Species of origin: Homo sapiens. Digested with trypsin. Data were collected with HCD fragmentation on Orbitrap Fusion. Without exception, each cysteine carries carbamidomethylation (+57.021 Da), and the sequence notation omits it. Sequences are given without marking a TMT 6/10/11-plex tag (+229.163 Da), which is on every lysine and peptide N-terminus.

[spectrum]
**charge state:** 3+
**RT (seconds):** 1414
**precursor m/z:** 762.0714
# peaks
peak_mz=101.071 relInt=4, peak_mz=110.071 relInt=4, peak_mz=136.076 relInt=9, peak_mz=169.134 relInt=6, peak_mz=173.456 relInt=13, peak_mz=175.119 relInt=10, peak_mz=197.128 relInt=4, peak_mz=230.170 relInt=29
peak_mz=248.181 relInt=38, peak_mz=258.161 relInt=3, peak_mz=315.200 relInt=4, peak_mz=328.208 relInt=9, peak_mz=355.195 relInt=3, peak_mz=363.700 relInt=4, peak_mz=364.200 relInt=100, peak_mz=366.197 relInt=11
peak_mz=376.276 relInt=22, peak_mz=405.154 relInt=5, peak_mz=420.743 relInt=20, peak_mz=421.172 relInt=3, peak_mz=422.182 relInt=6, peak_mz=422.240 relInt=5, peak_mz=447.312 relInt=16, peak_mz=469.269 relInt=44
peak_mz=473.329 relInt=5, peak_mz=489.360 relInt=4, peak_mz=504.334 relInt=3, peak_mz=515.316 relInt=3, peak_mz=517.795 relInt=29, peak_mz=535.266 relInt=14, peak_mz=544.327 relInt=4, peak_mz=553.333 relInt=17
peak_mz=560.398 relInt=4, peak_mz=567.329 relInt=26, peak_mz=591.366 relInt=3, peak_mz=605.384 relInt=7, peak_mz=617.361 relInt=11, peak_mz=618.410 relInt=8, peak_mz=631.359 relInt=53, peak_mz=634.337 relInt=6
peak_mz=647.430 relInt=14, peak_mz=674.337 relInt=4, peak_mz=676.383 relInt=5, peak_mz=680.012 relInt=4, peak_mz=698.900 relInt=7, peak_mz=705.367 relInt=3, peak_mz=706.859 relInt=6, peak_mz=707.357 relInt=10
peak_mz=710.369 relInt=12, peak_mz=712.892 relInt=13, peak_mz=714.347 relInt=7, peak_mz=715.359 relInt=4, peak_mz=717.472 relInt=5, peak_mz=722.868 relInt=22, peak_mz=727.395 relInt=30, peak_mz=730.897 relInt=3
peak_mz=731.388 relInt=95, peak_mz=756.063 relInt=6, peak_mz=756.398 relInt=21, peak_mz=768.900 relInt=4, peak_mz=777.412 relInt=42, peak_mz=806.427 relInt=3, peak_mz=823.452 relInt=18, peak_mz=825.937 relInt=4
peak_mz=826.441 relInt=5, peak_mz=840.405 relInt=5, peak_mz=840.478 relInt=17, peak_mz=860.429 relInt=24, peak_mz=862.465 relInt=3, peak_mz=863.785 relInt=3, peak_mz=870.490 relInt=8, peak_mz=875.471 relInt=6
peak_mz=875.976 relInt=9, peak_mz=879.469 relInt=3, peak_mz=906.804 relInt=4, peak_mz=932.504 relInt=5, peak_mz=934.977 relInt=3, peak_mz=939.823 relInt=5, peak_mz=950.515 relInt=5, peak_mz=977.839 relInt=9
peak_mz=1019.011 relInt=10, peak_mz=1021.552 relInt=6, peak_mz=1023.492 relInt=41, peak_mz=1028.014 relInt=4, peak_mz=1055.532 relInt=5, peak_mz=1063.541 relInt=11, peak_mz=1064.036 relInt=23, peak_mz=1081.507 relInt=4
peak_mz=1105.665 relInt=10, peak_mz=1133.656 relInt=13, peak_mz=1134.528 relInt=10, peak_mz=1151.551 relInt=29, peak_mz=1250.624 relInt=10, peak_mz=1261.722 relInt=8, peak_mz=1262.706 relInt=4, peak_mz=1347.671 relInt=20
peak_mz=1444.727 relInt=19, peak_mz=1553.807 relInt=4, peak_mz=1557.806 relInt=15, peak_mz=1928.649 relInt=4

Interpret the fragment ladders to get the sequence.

The precursor appears at m/z 762.0714 with charge 3+; its neutral mass is 2283.192 Da.

The y ions, taken from the C-terminus, build up from water plus a proton (19.018):
y1 175.119: +156.101 = R
y3 422.182: +247.063 = maybe C(+57.02) + S; order not shown
y4 535.266: +113.084 = L/I
y5 634.337: +99.071 = V
y6 731.388: +97.051 = P
y7 860.429: +129.041 = E
y8 1023.492: +163.063 = Y
y9 1151.551: +128.059 = Q
y10 1250.624: +99.073 = V
y11 1347.671: +97.047 = P
y12 1444.727: +97.056 = P
y13 1557.806: +113.079 = L/I
Difference between MH+ and the last y ion: 726.39 = a stretch of undetermined residues

Series: b; read from: N-terminus; start: a proton (1.007):
b2 515.316: +514.309 = maybe E + R, or V + W, after taking off the terminal +229.16; order not shown
b4 727.395: +212.079 = maybe D + P; order not shown
b5 840.478: +113.083 = L/I
b ion 1133.656: +293.178 = maybe H + R; order not shown
b ion 1553.807: +420.151 = a stretch of undetermined residues

So far the sequence reads {514.309}{212.079}LPPVQYEPVL{247.063}R, with masses in place of the unread parts. Each L may be isoleucine.

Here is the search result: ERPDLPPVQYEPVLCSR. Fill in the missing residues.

(tmt)-ER accounts for the 514.309 gap (calc. 514.307).
PD accounts for the 212.079 gap (calc. 212.080).
C(cam)S accounts for the 247.063 gap (calc. 247.063).
Total: 2283.188 Da calculated, 2283.192 Da from the precursor.

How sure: probable
Peak annotations: y1 175.119; y3 422.182; y4 535.266; y5 634.337; y6 731.388; y6++ 366.197; y7 860.429; y8 1023.492; y9 1151.551; y10 1250.624; y11 1347.671; y11++ 674.337; y12 1444.727; y12++ 722.868; y13 1557.806; b2 515.316; b2++ 258.161; b4 727.395; b4++ 364.200; b5 840.478; b5++ 420.743; b6++ 469.269; b7++ 517.795; b8 1133.656; b8++ 567.329; b9++ 631.359; b10++ 712.892; b11 1553.807; b11++ 777.412; b12++ 825.937; b13++ 875.471; y3-NH3 405.154; y9-NH3 1134.528; b4-NH3 710.369; b4-H2O++ 355.195; b5-NH3 823.452; b11-NH3++ 768.900; precursor-H2O+++ 756.063; precursor-NH3+++ 756.398; int(PV-CO) 169.134; int(PV) 197.128; int(QYE) 421.172; int(PPVQ) 422.240; int(PPVQYE) 714.347; immonium Q 101.071; immonium Y 136.076; cleaved tag 230.170; b12++ 13C 826.441; b13++ 13C 875.976